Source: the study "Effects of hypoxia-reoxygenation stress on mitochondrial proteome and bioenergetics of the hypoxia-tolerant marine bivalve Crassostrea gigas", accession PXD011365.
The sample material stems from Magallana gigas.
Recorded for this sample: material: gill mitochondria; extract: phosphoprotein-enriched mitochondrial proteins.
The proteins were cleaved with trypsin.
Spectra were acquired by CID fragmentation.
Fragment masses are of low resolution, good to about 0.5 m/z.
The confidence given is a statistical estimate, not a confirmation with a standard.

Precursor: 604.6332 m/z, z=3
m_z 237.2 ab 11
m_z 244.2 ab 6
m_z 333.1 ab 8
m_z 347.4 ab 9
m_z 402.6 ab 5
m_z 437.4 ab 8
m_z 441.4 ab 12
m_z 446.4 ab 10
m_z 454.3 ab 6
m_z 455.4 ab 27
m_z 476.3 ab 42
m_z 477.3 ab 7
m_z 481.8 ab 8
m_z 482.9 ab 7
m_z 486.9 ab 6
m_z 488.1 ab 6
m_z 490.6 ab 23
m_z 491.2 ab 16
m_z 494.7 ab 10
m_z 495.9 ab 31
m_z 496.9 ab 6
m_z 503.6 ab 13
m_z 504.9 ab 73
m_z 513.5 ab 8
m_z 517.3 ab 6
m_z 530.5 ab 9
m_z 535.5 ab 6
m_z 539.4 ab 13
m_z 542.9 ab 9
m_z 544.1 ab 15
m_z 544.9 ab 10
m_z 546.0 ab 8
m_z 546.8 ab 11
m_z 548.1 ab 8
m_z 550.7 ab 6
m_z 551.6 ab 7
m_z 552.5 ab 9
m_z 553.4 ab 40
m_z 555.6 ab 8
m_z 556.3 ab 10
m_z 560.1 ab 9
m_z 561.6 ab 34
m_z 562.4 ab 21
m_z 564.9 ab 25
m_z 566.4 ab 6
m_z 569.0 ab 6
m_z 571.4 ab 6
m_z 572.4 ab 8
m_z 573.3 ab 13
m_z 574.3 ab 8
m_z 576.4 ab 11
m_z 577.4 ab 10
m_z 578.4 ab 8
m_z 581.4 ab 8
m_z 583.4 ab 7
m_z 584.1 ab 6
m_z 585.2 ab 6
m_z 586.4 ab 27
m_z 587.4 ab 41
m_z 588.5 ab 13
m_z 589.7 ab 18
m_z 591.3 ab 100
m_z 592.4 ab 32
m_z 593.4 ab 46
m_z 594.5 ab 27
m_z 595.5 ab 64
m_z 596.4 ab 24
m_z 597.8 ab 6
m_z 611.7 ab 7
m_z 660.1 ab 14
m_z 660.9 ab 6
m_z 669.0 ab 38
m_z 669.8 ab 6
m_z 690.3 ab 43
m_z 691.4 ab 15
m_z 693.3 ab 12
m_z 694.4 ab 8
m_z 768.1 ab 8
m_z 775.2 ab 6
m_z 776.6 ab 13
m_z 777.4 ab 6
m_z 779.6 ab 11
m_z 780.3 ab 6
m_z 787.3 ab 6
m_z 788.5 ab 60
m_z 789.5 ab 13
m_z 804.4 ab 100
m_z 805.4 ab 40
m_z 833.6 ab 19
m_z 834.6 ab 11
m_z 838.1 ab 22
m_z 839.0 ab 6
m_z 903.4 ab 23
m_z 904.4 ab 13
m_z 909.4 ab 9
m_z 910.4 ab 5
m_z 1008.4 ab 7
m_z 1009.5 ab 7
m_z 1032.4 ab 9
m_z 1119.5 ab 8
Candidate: HVNKDVSEVNVDSQNK - very high
Modified residues: none; Chemical formula: C74H122N24O29; Calculated monoisotopic mass: 1810.8810 Da; Precursor error: -1.8 ppm; Explained intensity: 50%; Bond coverage: 11 of 15; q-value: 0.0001; Observed mass: 1810.878 Da; Residues the ladder does not order: N3-V6, S13-Q14
Fragment annotation: 476.3 y4 | 591.3 y5 | 690.3 y6 | 804.4 y7 | 903.4 y8 | 1032.4 y9 | 1119.5 y10 | 788.5 y14^2+ | 838.1 y15^2+ | 237.2 b2 | 693.3 b6 | 347.4 b6^2+ | 780.3 b7 | 909.4 b8 | 455.4 b8^2+ | 1008.4 b9 | 504.9 b9^2+ | 561.6 b10^2+ | 669.0 b12^2+ | 776.6 b14^2+ | 833.6 b15^2+ | 573.3 y5-H2O | 333.1 b3-H2O | 495.9 b9-H2O^2+ | 446.4 b8-H2O^2+ or b12^3+ | 477.3 y4 13C | 592.4 y5 13C | 691.4 y6 13C | 805.4 y7 13C | 904.4 y8 13C | 910.4 b8 13C